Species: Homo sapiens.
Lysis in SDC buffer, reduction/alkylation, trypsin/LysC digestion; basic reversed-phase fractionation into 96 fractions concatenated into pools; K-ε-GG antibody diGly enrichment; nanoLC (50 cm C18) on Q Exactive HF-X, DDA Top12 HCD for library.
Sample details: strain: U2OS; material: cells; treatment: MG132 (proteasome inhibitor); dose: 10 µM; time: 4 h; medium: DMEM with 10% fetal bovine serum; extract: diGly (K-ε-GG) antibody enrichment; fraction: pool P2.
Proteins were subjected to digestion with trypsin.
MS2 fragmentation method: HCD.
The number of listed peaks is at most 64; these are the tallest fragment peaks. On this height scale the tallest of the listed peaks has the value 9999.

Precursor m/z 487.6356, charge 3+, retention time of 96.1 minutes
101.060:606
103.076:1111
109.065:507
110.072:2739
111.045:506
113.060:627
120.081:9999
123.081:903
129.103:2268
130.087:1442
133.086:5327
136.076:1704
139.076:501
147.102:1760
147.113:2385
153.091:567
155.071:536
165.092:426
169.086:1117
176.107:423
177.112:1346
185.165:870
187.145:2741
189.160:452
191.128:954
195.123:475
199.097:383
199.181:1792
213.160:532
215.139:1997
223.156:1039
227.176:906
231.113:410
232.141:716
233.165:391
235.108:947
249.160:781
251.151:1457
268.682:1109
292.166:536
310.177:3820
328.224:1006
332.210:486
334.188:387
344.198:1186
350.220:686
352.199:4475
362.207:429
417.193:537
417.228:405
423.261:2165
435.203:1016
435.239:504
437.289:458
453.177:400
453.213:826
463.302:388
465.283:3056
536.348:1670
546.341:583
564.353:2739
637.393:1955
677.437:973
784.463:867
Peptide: TLHIVLFTLLYK [0.99]
Elemental formula: C73H117N15O16; Error: +3.2 ppm; Backbone bonds with an ion: 10 of 11; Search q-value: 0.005; From protein: E3 ubiquitin-protein ligase UBR3 (UBR3, Q6ZT12); Location: 924-935; Protein's organism: Homo sapiens; Residues whose order the peaks leave open: T1-L2
Assigned peaks:
| m/z | ion |
|---|---|
| 110.072 | Imm-H |
| 120.081 | Imm-F |
| 129.103 | y1-H2O |
| 130.087 | y1-NH3 |
| 136.076 | Imm-Y |
| 147.113 | y1 |
| 185.165 | int(IV-CO) |
| 187.145 | a2 |
| 199.181 | int(LL-CO) |
| 213.160 | int(IV) |
| 215.139 | b2 |
| 223.156 | int(LH-CO) |
| 227.176 | int(LL) |
| 251.151 | int(LH) |
| 292.166 | y2-H2O |
| 310.177 | y2 |
| 328.224 | int(TLL) |
| 334.188 | b3-H2O |
| 344.198 | int(LFT-H2O) |
| 350.220 | int(HIV) |
| 352.199 | b3 |
| 362.207 | int(LFT) |
| 423.261 | y3 |
| 437.289 | a4 |
| 463.302 | int(LHIV) |
| 465.283 | b4 |
| 536.348 | y4 |
| 546.341 | b5-H2O |
| 564.353 | b5 |
| 637.393 | y5 |
| 677.437 | b6 |
| 784.463 | y6 |